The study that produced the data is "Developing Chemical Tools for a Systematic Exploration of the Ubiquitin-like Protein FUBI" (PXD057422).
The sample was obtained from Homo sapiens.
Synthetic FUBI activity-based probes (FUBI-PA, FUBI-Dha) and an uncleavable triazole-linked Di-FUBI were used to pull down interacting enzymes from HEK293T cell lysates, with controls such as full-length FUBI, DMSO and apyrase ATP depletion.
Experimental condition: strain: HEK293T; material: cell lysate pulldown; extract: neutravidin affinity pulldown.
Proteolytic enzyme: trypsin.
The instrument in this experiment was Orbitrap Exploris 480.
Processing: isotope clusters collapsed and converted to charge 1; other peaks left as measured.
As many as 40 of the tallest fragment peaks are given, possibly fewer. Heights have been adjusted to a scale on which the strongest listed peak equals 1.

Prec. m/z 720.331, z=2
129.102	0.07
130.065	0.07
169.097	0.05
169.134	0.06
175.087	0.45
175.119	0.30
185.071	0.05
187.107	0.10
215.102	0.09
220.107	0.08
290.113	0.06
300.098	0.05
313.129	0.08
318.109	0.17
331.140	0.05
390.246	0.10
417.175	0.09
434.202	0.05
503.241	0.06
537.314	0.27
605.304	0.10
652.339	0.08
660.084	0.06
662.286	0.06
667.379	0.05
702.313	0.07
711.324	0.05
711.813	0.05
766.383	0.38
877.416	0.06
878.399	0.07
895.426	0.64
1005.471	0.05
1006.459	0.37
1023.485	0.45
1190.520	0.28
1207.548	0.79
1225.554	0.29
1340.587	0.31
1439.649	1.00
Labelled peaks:
y1 175.119
y3 390.246
y4 537.314
y5 652.339
y6 766.383
y7 895.426
y8 1023.485
y9 1225.554
y10 1340.587
b2 215.102
b3 417.175
y7-H2O 877.416
y7-NH3 878.399
y8-H2O 1005.471
y8-NH3 1006.459
y8-H2O^2+ 503.241
y9-H2O 1207.548
y10-NH3^2+ 662.286
a2 187.107
parent-H2O^2+ 711.324
parent-NH3^2+ 711.813
parent 1439.649
internal DW(+15.99)-CO 290.113
internal DW(+15.99) 318.109
internal W(+15.99)Q 331.140
Candidate sequences:
#1 VDW(+15.99)QENDFSKR (90%)
Modifications: oxidation on W3 | Molecular formula: C62H90N18O22 | Cleavages seen: 9 of 10 | Source protein: Acetyl-CoA carboxylase 1 (ACACA, Q13085) | Protein positions: 267-277 | Protein's organism: Homo sapiens | Order not fixed by the main ion series: S9-K10